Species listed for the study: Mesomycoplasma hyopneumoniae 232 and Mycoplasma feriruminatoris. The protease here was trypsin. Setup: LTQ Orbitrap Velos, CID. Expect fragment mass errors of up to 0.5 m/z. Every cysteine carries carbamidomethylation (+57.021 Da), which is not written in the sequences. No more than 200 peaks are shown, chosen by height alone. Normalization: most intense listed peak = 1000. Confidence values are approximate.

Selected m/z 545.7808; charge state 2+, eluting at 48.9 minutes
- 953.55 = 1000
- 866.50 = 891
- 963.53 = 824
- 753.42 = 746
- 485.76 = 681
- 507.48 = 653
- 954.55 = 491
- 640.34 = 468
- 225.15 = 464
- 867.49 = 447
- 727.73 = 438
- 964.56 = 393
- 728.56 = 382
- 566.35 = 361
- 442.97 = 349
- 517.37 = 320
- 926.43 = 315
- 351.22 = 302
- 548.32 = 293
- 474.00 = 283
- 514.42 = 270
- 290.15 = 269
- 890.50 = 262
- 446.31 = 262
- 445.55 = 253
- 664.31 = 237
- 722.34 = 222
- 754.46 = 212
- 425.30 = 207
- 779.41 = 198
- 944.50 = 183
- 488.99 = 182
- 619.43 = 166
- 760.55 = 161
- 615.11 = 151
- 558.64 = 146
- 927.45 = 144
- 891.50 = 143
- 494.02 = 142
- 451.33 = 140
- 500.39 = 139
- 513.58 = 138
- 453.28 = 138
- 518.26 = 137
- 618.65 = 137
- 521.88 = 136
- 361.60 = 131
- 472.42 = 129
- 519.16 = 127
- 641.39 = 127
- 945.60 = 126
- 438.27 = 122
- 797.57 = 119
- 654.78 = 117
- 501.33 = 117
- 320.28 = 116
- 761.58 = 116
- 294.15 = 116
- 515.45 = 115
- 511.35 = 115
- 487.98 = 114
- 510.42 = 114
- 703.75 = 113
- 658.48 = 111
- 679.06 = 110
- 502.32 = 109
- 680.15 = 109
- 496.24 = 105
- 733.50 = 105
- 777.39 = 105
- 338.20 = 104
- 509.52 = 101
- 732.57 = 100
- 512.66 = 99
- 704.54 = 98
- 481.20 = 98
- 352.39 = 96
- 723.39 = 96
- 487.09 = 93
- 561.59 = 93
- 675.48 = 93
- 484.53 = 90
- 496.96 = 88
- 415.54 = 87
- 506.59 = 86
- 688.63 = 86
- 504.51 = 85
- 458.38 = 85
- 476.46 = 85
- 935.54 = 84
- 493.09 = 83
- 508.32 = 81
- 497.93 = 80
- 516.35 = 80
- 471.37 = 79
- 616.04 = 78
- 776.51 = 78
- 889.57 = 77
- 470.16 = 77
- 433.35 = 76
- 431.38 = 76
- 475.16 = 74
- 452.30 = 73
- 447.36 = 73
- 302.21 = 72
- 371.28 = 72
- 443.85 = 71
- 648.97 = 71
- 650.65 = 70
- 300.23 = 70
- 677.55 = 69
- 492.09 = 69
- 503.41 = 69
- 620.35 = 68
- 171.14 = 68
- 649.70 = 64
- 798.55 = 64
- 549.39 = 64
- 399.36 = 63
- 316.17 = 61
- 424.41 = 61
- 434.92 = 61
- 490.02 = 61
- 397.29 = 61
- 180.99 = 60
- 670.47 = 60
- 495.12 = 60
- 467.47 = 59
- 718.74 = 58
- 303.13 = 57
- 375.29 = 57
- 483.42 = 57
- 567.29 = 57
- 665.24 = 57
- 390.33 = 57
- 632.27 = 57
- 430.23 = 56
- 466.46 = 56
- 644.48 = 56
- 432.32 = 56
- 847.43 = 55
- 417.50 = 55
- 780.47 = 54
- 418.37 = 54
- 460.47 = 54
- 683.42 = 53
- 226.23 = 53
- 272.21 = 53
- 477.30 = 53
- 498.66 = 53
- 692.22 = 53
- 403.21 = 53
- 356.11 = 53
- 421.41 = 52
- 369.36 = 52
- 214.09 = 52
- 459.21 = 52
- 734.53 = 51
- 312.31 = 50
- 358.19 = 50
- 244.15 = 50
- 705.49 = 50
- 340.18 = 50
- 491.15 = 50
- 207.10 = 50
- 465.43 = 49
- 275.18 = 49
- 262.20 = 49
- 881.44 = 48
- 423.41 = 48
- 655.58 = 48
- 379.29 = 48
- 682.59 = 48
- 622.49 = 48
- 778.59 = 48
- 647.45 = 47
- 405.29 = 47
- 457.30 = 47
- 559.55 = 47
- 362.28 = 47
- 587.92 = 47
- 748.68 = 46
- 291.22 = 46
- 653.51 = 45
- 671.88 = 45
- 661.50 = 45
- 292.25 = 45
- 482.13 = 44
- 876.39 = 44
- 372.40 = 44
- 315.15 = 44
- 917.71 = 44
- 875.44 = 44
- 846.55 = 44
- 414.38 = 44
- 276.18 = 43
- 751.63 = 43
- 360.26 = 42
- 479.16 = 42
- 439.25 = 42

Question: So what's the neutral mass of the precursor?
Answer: 1089.547 Da; that is (m/z − 1.00728) times 2.

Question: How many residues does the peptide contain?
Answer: A total of 10 residues.

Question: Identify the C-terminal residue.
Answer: Lysine (K).

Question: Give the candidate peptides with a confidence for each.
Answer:
- HSLIDSSGFK	99%

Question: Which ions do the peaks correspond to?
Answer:
207.10  b2-H2O
225.15  b2
294.15  y2
320.28  b3-H2O
338.20  b3
351.22  y3
352.39  y3 M+1
433.35  b4-H2O
438.27  y4
439.25  y4 M+1
451.33  b4
548.32  b5-H2O
549.39  b5-H2O M+1
566.35  b5
567.29  b5 M+1
640.34  y6
641.39  y6 M+1
722.34  b7-H2O
723.39  b7-H2O M+1
753.42  y7
754.46  y7 M+1
779.41  b8-H2O
780.47  b8-H2O M+1
866.50  y8
867.49  y8 M+1
926.43  b9-H2O
927.45  b9-H2O M+1
935.54  y9-H2O
944.50  b9
945.60  b9 M+1
953.55  y9
954.55  y9 M+1